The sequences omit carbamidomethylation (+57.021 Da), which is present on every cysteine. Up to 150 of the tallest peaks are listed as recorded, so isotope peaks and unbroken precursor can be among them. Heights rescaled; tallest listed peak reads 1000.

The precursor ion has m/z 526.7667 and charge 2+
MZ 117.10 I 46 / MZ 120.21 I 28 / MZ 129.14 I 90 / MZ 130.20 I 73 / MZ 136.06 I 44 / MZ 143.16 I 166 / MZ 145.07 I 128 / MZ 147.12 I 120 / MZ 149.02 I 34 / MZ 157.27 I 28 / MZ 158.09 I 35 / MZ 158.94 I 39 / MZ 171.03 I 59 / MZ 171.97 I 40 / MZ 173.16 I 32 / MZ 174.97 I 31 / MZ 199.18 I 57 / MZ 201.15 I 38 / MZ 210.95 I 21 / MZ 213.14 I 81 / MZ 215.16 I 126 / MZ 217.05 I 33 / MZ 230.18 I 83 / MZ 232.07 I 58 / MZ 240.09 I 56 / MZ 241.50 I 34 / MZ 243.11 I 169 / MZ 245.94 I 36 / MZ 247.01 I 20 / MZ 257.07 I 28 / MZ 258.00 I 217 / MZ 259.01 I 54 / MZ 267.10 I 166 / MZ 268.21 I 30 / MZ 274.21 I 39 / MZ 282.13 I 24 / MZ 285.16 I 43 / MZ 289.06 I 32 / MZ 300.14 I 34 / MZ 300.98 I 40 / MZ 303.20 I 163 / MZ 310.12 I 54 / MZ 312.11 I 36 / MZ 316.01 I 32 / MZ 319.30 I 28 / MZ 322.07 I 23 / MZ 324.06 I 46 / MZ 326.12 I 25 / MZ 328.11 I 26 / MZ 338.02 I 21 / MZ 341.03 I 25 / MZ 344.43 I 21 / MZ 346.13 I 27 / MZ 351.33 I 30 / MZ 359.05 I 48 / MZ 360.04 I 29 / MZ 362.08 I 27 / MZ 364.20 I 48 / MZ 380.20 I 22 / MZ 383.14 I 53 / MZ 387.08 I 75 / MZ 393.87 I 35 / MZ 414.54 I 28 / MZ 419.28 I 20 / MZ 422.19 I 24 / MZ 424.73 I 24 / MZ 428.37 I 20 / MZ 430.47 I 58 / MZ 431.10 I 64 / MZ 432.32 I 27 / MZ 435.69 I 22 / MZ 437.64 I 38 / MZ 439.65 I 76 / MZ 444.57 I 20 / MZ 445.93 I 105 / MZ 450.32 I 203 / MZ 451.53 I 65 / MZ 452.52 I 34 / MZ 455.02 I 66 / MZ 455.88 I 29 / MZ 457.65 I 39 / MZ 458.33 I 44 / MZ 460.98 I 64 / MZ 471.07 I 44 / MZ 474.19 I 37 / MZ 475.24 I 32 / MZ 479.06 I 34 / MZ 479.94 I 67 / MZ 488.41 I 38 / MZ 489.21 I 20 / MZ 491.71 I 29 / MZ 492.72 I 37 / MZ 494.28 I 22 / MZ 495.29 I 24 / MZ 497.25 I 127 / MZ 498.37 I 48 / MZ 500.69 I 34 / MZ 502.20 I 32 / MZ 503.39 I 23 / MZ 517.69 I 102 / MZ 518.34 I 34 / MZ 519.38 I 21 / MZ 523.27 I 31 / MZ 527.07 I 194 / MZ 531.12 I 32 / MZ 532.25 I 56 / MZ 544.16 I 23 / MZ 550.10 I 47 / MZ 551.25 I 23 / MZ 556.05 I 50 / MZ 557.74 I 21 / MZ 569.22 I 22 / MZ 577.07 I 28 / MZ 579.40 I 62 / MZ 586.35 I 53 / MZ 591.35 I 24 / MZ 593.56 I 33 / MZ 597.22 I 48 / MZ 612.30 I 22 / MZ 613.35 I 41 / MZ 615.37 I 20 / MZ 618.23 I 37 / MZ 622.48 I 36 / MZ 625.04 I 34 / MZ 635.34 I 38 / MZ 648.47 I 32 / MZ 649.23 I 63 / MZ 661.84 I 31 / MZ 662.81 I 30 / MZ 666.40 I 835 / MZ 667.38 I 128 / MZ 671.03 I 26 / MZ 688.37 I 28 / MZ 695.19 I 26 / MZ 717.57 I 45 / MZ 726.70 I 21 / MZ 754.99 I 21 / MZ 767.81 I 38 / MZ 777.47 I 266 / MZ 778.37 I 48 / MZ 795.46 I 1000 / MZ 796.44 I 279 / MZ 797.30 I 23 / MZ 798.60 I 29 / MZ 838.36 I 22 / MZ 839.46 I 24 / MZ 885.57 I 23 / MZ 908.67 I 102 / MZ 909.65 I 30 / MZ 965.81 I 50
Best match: SGIESEFGVK
Confidence: firm, 99%
Elemental formula: C46H73N11O17 | Monoisotopic mass: 1051.5186 Da | Explained intensity: 39% | Bond coverage: 7 of 9 | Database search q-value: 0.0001
What each peak is: 147.12 y1, 303.20 y3, 450.32 y4, 666.40 y6, 795.46 y7, 908.67 y8, 145.07 b2, 474.19 b5, 129.14 y1-H2O, 777.47 y7-H2O, 445.93 y8-H2O^2, 117.10 a2, 230.18 a3, 517.69 precursor-H2O^2, 667.38 y6 isotope, 796.44 y7 isotope, 909.65 y8 isotope

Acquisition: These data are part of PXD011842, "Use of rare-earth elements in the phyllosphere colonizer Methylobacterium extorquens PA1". Sample origin: Methylorubrum extorquens PA1. Conditions of this sample: strain: PA1; material: bacterial cells. Digest: trypsin. Spectra from Orbitrap Fusion, fragmentation method HCD. Fragment m/z values are accurate only to about 0.5.